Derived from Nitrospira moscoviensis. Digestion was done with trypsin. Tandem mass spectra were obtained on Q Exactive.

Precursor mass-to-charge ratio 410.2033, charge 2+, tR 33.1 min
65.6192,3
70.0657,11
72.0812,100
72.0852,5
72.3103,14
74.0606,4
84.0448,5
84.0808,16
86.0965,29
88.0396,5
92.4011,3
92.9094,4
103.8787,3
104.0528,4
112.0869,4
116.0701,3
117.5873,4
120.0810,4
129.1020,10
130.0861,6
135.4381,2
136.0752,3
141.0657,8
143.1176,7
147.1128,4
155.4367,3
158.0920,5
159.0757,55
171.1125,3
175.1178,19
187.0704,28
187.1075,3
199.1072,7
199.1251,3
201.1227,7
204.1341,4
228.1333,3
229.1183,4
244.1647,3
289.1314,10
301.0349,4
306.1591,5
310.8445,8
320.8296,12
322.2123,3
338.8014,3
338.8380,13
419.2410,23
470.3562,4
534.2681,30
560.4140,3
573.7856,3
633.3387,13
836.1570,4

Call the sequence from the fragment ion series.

The precursor appears at m/z 410.2033 with charge 2+; its neutral mass is 818.392 Da.

y series, C-terminal end first, starting from the mass of water plus a proton (19.018):
y1 175.1178: +156.1000 = R
y2 306.1591: +131.0413 = M
y3 419.2410: +113.0819 = L/I
y4 534.2681: +115.0271 = D
y5 633.3387: +99.0706 = V
From the last y ion up to MH+: 186.06 = a gap that fits W, or A + D, or E + G (order open)

From these steps alone: <gap 186.06>VDLMR. L = Leu or Ile.

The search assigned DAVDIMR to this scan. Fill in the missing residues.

186.06 Da is DA, whose residues add up to 186.064.
The peptide's calculated mass is 818.396 Da.

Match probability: 99%
Peak assignments:
- y1, 175.1178
- y2, 306.1591
- y3, 419.2410
- y4, 534.2681
- y5, 633.3387
- b2, 187.0704
- y1-NH3, 158.0920
- y2-NH3, 289.1314
- a1, 88.0396
- a2, 159.0757
- internal-AV-CO, 143.1176
- internal-AV, 171.1125
- internal-DI-CO, 201.1227
- internal-DI, 229.1183
- V immonium, 72.0812
- L/I immonium, 86.0965
- M immonium, 104.0528
- R-NH3 immonium, 112.0869